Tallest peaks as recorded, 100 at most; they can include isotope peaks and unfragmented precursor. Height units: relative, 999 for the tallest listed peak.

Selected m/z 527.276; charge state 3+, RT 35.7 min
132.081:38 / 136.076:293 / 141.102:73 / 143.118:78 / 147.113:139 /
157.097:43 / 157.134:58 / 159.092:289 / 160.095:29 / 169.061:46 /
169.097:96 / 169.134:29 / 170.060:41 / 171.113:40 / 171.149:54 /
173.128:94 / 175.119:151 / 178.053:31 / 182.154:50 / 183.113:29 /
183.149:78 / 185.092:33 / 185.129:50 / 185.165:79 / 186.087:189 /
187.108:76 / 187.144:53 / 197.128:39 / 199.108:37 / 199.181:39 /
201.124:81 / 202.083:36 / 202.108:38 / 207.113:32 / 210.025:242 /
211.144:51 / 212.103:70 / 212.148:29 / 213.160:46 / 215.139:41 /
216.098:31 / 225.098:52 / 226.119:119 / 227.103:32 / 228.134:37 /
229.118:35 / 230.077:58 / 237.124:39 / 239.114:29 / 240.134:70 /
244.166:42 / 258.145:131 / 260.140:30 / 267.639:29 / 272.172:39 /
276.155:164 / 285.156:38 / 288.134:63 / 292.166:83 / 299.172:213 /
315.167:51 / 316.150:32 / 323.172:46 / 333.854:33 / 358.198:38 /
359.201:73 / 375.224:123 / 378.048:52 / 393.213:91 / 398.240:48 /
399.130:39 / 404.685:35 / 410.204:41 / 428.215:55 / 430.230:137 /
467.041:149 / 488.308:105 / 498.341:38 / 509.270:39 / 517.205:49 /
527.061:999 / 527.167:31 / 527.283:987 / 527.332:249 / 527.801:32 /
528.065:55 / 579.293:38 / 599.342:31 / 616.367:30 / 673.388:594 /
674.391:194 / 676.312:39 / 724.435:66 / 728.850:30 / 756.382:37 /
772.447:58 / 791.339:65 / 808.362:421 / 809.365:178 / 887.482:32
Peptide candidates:
* KYTWNDVGQLVEK (99%)
Mods: none
Elemental formula: C72H110N18O22
Calculated monoisotopic mass: 1578.8042 Da
Intensity explained: 36%
Backbone bonds with an ion: 11 of 12
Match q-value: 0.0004
Species: Homo sapiens
Neutral mass: 1578.806 Da
Residues whose order the peaks leave open: K1-Y2
Fragment annotation: imm. Y = 136.076, y_1 = 147.113, imm. W = 159.092, imm. W M+1 = 160.095, y_2-H2O = 258.145, y_2 = 276.155, int(VGQ) = 285.156, b_2 = 292.166, int(GQL) = 299.172, y_3-NH3 = 358.198, y_3 = 375.224, b_3 = 393.213, int(VGQL) = 398.240, b_6²⁺ = 404.685, y_4 = 488.308, int(TWND) = 517.205, b_4 = 579.293, y_5-NH3 = 599.342, y_5 = 616.367, y_6 = 673.388, y_6 M+1 = 674.391, b_5-NH3 = 676.312, b_6-NH3 = 791.339, b_6 = 808.362, b_6 M+1 = 809.365, y_8 = 887.482

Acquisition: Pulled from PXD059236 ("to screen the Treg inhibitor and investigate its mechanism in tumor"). This one is from Homo sapiens. Recorded for this sample: strain: HEK293T expressing RUNX1-Clu-Myc; genotype: overexpression of RUNX1-Clu-Myc; treatment: MG132 then Lanatoside C; dose: MG132 5 µM; time: MG132 1 h, then Lanatoside C 6 h. Proteins were cut into peptides with trypsin. Fragmentation was carried out by HCD, with Orbitrap Fusion Lumos as the instrument.